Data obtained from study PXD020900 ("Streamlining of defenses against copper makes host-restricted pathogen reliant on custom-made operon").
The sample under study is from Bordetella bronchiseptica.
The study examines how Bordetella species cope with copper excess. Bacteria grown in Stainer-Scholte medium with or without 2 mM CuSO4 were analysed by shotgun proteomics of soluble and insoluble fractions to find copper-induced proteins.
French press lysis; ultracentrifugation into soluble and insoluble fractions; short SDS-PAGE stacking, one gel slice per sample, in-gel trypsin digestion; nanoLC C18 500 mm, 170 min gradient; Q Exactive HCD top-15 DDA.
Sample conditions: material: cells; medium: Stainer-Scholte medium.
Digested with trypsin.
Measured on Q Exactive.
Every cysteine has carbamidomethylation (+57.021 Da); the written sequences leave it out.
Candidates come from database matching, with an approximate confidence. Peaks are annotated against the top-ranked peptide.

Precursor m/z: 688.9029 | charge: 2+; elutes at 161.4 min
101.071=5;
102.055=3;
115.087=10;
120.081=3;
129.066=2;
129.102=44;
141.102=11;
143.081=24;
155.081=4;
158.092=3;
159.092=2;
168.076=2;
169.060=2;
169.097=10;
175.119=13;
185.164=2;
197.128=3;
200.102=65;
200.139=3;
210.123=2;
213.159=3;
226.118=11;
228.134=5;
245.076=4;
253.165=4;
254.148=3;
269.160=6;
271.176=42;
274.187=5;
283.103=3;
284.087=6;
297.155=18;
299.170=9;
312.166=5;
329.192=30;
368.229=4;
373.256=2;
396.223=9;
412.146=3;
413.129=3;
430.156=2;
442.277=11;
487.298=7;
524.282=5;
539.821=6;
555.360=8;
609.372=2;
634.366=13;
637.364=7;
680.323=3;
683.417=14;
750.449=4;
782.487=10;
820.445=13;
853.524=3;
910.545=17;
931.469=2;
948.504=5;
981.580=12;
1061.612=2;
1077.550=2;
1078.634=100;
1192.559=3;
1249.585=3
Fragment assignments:
175.12 → y1 +R
329.19 → y3 +PG
442.28 → y4 +L
555.36 → y5 +L
683.42 → y6 +Q
782.49 → y7 +V
853.52 → y8 +A
910.55 → y9 +G
981.58 → y10 +A
1078.63 → y11 +P
539.82 → y11^2
143.08 → b2 +AA
200.10 → b3 +G
299.17 → b4 +V
396.22 → b5 +P
524.28 → b7 +AG
158.09 → y1-NH3
312.17 → y3-NH3
1061.61 → y11-NH3
115.09 → a2
271.18 → a4
368.23 → a5
129.07 → int. AG
141.10 → int. PA-CO
155.08 → int. PG
169.10 → int. PA
197.13 → int. VP
200.14 → int. VQ-CO
226.12 → int. PAG
228.13 → int. VQ
254.15 → int. GVP
297.16 → int. PAGA
101.07 → imm. Q
Putative peptide: AAGVPAGAVQLLPGR, secure, 99%
Modifications: none
Molecular formula: C61H105N19O17
Monoisotopic mass: 1375.7936 Da
Intensity explained: 74%
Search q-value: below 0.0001
Residues the ladder does not order: P13-G14
Likely interfering peptide: QGDEQWFNVVR/2 at m/z 689.33, with y2 274.19, y3 373.26, b4 430.16, y4 487.30, y5 634.37, y6 820.45, y7 948.50, y8 1077.55, y10 1249.59